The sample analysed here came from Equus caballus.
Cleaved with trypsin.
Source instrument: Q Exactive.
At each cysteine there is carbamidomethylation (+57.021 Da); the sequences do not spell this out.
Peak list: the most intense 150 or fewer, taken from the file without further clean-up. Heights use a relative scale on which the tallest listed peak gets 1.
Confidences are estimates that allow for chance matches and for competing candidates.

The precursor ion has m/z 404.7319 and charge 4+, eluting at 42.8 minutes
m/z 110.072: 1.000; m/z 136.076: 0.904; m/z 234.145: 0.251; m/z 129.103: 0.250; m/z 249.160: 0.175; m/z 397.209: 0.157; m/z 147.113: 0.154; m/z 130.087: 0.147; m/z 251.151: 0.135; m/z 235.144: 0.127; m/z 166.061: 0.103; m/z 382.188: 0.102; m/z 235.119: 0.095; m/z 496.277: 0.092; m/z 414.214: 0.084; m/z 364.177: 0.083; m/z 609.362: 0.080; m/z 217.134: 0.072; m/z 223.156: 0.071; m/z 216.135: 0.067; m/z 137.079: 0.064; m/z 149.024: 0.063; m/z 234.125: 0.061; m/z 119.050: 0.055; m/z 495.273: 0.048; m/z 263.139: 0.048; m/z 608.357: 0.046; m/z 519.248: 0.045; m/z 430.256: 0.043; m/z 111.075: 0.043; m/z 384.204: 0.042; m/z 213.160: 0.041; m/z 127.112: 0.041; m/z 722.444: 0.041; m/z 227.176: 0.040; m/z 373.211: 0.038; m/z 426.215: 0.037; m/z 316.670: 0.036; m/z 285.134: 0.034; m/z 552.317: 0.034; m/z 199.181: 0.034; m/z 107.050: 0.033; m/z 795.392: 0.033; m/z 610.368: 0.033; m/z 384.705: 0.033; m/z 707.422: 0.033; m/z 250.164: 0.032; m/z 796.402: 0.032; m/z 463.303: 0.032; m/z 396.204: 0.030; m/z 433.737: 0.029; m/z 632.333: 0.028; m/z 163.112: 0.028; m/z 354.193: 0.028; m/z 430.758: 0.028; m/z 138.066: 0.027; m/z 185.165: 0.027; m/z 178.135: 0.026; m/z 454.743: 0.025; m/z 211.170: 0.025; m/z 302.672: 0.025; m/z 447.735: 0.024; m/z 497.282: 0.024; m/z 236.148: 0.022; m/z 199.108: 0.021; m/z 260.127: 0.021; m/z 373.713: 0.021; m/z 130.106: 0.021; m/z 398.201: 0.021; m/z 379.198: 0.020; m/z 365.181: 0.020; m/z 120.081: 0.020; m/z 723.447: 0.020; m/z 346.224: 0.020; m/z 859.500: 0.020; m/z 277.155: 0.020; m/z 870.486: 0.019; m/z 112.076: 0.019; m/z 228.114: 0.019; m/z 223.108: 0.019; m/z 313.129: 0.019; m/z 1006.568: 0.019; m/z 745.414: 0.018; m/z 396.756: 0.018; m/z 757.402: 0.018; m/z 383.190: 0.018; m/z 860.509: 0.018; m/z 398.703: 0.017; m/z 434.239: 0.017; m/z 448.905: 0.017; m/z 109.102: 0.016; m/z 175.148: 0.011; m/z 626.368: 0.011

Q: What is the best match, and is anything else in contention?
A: VYIHPFHLLVYSK
Probability: 99%

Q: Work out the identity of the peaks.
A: H immonium 110.072 | H immonium iso1 111.075 | F immonium 120.081 | y(1)-H2O 129.103 | y(1)-NH3 130.087 | y(1)-H2O iso1 130.106 | Y immonium 136.076 | Y immonium iso1 137.079 | y(1) 147.113 | int LV-CO 185.165 | y(3)^2 199.108 | int LL-CO 199.181 | int LV 213.160 | y(2)-H2O 216.135 | int IH-CO 223.156 | int LL 227.176 | y(2) 234.145 | int HP 235.119 | a(2) 235.144 | a(2) iso1 236.148 | int YI-CO 249.160 | int YI-CO iso1 250.164 | int IH 251.151 | b(2) 263.139 | int YI 277.155 | int FH 285.134 | y(3)-H2O 379.198 | int HPF 382.188 | int HPF iso1 383.190 | y(3) 397.209 | int YIH 414.214 | y(7)^2 430.256 | y(7)^2 iso1 430.758 | b(7)^2 447.735 | int HLLV 463.303 | b(4)-H2O 495.273 | y(4) 496.277 | y(4) iso1 497.282 | int HPFH 519.248 | y(9)^2 552.317 | int PFHLL 608.357 | y(5) 609.362 | y(5) iso1 610.368 | int PFHLLV 707.422 | y(6) 722.444 | y(6) iso1 723.447 | b(6) 757.402 | y(7) 859.500 | y(7) iso1 860.509 | y(8) 1006.568

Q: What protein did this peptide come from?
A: Angiotensinogen (AGT, F6W4R2), residues 52 to 64.